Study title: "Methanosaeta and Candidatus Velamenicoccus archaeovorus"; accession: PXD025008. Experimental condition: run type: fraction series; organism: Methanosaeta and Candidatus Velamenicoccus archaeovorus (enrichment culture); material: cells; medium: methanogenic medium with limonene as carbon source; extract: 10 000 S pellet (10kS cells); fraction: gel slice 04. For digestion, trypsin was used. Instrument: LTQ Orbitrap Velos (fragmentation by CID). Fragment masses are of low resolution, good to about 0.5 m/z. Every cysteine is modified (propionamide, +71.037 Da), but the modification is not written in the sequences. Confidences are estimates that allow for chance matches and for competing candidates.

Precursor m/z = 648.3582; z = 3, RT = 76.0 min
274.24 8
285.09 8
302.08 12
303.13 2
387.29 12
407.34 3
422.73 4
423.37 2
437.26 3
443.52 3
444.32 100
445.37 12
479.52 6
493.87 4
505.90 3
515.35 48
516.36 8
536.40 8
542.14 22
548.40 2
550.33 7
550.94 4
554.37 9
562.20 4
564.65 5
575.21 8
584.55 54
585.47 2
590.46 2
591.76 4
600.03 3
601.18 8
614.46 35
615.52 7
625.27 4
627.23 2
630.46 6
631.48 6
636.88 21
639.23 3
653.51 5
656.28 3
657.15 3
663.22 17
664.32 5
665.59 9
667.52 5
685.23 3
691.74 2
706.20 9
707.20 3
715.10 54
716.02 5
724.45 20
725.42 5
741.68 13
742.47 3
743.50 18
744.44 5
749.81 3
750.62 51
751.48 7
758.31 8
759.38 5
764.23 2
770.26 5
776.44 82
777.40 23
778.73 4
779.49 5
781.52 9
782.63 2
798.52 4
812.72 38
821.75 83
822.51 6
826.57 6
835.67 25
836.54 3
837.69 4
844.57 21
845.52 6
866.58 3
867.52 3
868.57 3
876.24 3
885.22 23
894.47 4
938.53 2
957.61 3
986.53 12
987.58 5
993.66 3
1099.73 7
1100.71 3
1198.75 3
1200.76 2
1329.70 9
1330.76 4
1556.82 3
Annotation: y4 = 444.32 | y15++ = 821.75 | b6 = 776.44 | y11++ = 584.55 | b12++ = 715.10 | b13++ = 750.62 | y5 = 515.35 | y15-H2O++ = 812.72 | y6 = 614.46 | b15++ = 835.67 | b6 isotope = 777.40 | b16++ = 885.22 | y8 = 844.57 | y7 = 743.50 | b5 = 663.22 | b13-H2O++ = 741.68 | y3 = 387.29 | b8 = 986.53 | y4 isotope = 445.37 | b2 = 302.08 | b11 = 1329.70 | b11++ = 665.59 | b6-H2O = 758.31 | y5 isotope = 516.36 | b9 = 1099.73 | y6 isotope = 615.52 | b9++ = 550.33 | y8 isotope = 845.52 | b5 isotope = 664.32 | y7 isotope = 744.44 | b8 isotope = 987.58 | b4 = 562.20 | b8++ = 493.87 | b11 isotope = 1330.76 | y8++ = 422.73 | y9 = 957.61 | b14 = 1556.82 | b9 isotope = 1100.71 | b10 = 1200.76
Suggested sequence: WDPYTLPILTEVAGIVR [very high, 99%]
Molecular formula: C92H143N21O25
Calculated mass: 1942.0564 Da
Intensity explained: 73%
Backbone bonds with an ion: 13 of 16
Neutral mass: 1942.053 Da